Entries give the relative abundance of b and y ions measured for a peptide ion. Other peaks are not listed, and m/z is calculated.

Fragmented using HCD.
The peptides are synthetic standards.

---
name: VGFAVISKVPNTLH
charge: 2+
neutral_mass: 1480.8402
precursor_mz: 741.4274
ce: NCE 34
msms:
  156.077: 100  # y1
  157.097: 5  # b2
  269.161: 15  # y2
  304.166: 48  # b3
  370.208: 8  # y3
  375.203: 77  # b4
  404.737: 1  # y7^2+
  448.253: 2  # y8^2+
  474.271: 23  # b5
  484.251: 4  # y4
  504.795: 3  # y9^2+
  554.330: 4  # y10^2+
  581.304: 94  # y5
  587.355: 5  # b6
  589.848: 3  # y11^2+
  607.351: 1  # b12^2+
  663.382: 2  # y12^2+
  663.893: 1  # b13^2+
  674.387: 1  # b7
  680.373: 14  # y6
  691.893: 2  # y13^2+
  802.482: 5  # b8
  808.468: 8  # y7
  895.500: 25  # y8
  901.551: 11  # b9
  998.603: 1  # b10
  1008.584: 21  # y9
  1107.652: 7  # y10
  1112.646: 1  # b11
  1178.689: 3  # y11
  1213.694: 1  # b12
  1326.778: 1  # b13

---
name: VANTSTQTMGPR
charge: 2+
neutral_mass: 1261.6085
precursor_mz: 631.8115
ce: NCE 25
msms:
  171.113: 31  # b2
  175.119: 2  # y1
  272.172: 12  # y2
  285.156: 29  # b3
  329.193: 41  # y3
  386.203: 27  # b4
  439.213: 1  # y8^2+
  460.234: 16  # y4
  473.235: 8  # b5
  489.737: 5  # y9^2+
  546.759: 36  # y10^2+
  561.281: 28  # y5
  574.283: 4  # b6
  582.277: 13  # y11^2+
  689.340: 29  # y6
  702.342: 3  # b7
  790.388: 67  # y7
  803.389: 3  # b8
  877.420: 100  # y8
  934.430: 3  # b9
  978.467: 52  # y9
  991.451: 1  # b10
  1092.510: 43  # y10
  1163.547: 10  # y11

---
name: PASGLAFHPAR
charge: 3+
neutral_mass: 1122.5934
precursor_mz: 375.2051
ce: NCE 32
msms:
  169.097: 15  # b2
  172.108: 2  # y3^2+
  175.119: 33  # y1
  240.638: 18  # y4^2+
  246.156: 7  # y2
  256.129: 5  # b3
  313.151: 6  # b4
  314.172: 6  # y5^2+
  343.209: 100  # y3
  349.690: 11  # y6^2+
  406.232: 3  # y7^2+
  426.235: 7  # b5
  434.743: 5  # y8^2+
  478.259: 7  # y9^2+
  480.268: 41  # y4
  497.272: 8  # b6
  513.778: 2  # y10^2+
  627.336: 36  # y5
  698.373: 45  # y6
  811.457: 4  # y7
  868.479: 9  # y8
  955.511: 3  # y9

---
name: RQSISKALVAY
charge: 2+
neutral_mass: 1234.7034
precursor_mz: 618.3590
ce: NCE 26
msms:
  182.081: 20  # y1
  253.118: 15  # y2
  285.167: 3  # b2
  350.709: 1  # b6^2+
  352.187: 8  # y3
  372.199: 2  # b3
  386.227: 13  # b7^2+
  442.769: 29  # b8^2+
  465.271: 2  # y4
  485.283: 21  # b4
  492.303: 100  # b9^2+
  527.822: 75  # b10^2+
  536.308: 3  # y5
  572.315: 15  # b5
  700.410: 15  # b6
  771.447: 15  # b7
  884.531: 23  # b8
  983.600: 9  # b9

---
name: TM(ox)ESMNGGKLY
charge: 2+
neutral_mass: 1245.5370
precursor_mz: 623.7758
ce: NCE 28
msms:
  182.081: 45  # y1
  249.090: 82  # b2
  295.165: 42  # y2
  378.133: 34  # b3
  423.260: 14  # y3
  465.165: 18  # b4
  476.697: 8  # b9^2+
  480.282: 14  # y4
  533.239: 33  # b10^2+
  537.303: 31  # y5
  573.252: 11  # y10^2+
  596.205: 6  # b5
  651.346: 29  # y6
  710.248: 8  # b6
  767.270: 4  # b7
  782.387: 27  # y7
  824.291: 9  # b8
  869.419: 53  # y8
  952.386: 16  # b9
  998.461: 100  # y9
  1065.470: 7  # b10
  1145.497: 6  # y10

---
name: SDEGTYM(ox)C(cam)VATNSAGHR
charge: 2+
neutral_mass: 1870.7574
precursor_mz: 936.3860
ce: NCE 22
msms:
  175.119: 22  # y1
  312.178: 16  # y2
  369.199: 25  # y3
  440.236: 12  # y4
  490.178: 10  # b5
  527.268: 19  # y5
  610.269: 8  # y11^2+
  641.311: 36  # y6
  653.241: 9  # b6
  691.801: 33  # y12^2+
  742.359: 57  # y7
  770.835: 55  # y14^2+
  800.277: 14  # b7
  813.396: 93  # y8
  835.357: 100  # y15^2+
  912.465: 13  # y9
  1059.376: 19  # b9
  1072.495: 44  # y10
  1130.413: 15  # b10
  1219.531: 33  # y11
  1382.594: 19  # y12
  1432.536: 10  # b13
  1697.653: 9  # b16

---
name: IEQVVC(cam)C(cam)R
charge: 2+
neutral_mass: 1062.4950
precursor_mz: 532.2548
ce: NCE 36
msms:
  175.119: 17  # y1
  243.134: 34  # b2
  297.628: 6  # y4^2+
  335.150: 14  # y2
  371.193: 20  # b3
  470.261: 3  # b4
  495.180: 66  # y3
  594.249: 100  # y4
  693.317: 71  # y5
  821.376: 81  # y6
  950.418: 30  # y7

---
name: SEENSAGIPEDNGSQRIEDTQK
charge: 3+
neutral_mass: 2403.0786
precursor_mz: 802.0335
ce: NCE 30
msms:
  147.113: 6  # y1
  217.082: 18  # b2
  275.171: 4  # y2
  346.124: 5  # b3
  376.219: 10  # y3
  460.167: 3  # b4
  547.199: 3  # b5
  638.318: 10  # y11^2+
  695.831: 7  # y12^2+
  760.353: 3  # y13^2+
  808.879: 100  # y14^2+
  865.421: 6  # y15^2+
  893.932: 17  # y16^2+
  929.451: 14  # y17^2+
  972.966: 5  # y18^2+
  1029.988: 5  # y19^2+
  1275.629: 3  # y11

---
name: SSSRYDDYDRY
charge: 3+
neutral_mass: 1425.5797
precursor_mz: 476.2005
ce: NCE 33
msms:
  175.071: 15  # b2
  182.081: 73  # y1
  338.182: 30  # y2
  453.209: 35  # y3
  616.273: 37  # y4
  626.765: 100  # y9^2+
  670.281: 85  # y10^2+
  731.299: 18  # y5
  811.322: 12  # b7
  846.326: 15  # y6
  1009.390: 11  # y7

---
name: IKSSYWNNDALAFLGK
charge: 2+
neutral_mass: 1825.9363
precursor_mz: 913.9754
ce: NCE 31
msms:
  147.113: 31  # y1
  204.134: 100  # y2
  242.186: 31  # b2
  317.218: 99  # y3
  464.287: 33  # y4
  535.324: 25  # y5
  579.314: 18  # b5
  857.433: 31  # y15^2+
  1062.558: 91  # y10
  1248.637: 74  # y11
  1585.765: 29  # y14